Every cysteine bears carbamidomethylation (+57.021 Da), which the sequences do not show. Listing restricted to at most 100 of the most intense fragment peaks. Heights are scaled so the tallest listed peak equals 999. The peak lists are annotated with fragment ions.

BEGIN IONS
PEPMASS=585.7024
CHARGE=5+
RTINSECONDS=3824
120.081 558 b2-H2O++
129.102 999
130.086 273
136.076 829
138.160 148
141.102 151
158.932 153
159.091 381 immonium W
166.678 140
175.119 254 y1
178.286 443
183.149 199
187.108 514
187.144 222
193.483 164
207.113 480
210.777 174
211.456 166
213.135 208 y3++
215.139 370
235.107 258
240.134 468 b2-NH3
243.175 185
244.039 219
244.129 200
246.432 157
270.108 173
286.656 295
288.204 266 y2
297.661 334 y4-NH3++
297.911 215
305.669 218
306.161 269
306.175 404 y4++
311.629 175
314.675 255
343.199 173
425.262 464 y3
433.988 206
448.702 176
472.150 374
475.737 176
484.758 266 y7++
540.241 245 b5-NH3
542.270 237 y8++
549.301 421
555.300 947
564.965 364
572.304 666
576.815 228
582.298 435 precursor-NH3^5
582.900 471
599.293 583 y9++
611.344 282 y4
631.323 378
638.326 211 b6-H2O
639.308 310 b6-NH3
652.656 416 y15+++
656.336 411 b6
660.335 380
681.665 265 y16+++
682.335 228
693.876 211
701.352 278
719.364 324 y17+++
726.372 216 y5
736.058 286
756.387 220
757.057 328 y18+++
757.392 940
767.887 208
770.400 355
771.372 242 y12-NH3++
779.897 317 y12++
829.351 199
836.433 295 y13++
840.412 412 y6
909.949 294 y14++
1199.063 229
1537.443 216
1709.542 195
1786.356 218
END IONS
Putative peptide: QKANDVLLSHM[Oxidation]ITFLNDKNDWHLR, probability 99%
Modified residues: oxidation on M11
Chemical formula: C129H202N38O38S
Calculated mass: 2923.4763 Da
Error: -0.2 ppm
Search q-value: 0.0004
Protein match: Phosphoinositide 3-kinase regulatory subunit 4 (PIK3R4, Q99570)
Protein positions: 571-594
Species: Homo sapiens
Order not fixed by the main ion series: Q1-V6, T13-L15

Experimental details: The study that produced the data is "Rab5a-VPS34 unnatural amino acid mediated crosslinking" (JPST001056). Origin (species): Homo sapiens. Experimental condition: material: SDS-PAGE gel band of crosslinked product (~126 kDa); treatment: crosslinking with Rab5a(Q79L)-GTP carrying BrCO6K at position 84; crosslinking partner: VPS34 complex II. Proteolytic enzyme: trypsin. The experiment used Orbitrap Fusion Lumos as its mass spectrometer.